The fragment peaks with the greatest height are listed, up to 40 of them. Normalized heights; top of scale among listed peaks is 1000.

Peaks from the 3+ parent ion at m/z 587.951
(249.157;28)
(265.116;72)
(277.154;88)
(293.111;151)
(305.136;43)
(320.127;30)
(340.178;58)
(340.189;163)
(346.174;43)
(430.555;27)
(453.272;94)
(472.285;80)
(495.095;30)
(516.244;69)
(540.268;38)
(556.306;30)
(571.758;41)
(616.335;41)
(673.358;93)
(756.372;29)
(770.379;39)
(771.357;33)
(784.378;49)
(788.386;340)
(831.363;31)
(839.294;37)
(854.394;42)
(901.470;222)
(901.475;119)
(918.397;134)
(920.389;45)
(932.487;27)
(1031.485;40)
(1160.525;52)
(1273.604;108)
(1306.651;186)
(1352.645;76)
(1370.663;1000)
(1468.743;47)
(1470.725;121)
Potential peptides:
1) EYVPIEISEDM(ox)VGHK (very high)
Modifications: oxidation on M11 | Monoisotopic mass: 1760.8291 Da | Share of listed intensity explained: 52% | Backbone bonds with an ion: 7 of 14 | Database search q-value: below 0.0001 | Protein: Small ribosomal subunit protein uS19m (RSM19, P53733) | Location: 58-72 | Species: Saccharomyces cerevisiae | Precursor neutral mass: 1760.831 Da | Order not shown by the fragments: E1-Y2, E9-K15
Marked peaks:
(249.157;28) = unknown
(265.116;72) = a2+
(277.154;88) = unknown
(293.111;151) = b2+
(305.136;43) = unknown
(320.127;30) = unknown
(340.178;58) = unknown
(340.189;163) = int. PIE
(346.174;43) = unknown
(430.555;27) = unknown
(453.272;94) = int. PIEI
(472.285;80) = unknown
(495.095;30) = unknown
(516.244;69) = y9++
(540.268;38) = unknown
(556.306;30) = unknown
(571.758;41) = y10-H2O++
(616.335;41) = unknown
(673.358;93) = unknown
(756.372;29) = unknown
(770.379;39) = unknown
(771.357;33) = unknown
(784.378;49) = unknown
(788.386;340) = unknown
(831.363;31) = y7+
(839.294;37) = unknown
(854.394;42) = y8-CH4SO+
(901.470;222) = unknown
(901.475;119) = unknown
(918.397;134) = y8+
(920.389;45) = unknown
(932.487;27) = unknown
(1031.485;40) = y9+
(1160.525;52) = y10+
(1273.604;108) = y11+
(1306.651;186) = unknown
(1352.645;76) = y12-H2O+
(1370.663;1000) = y12+
(1468.743;47) = unknown
(1470.725;121) = unknown

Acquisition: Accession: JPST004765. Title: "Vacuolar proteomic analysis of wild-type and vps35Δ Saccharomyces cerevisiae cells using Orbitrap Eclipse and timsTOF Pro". The analysed material came from Saccharomyces cerevisiae. Recorded for this sample: strain: BY4741; material: isolated vacuoles; genotype: wild type; time: stationary phase. Digestion was done with trypsin.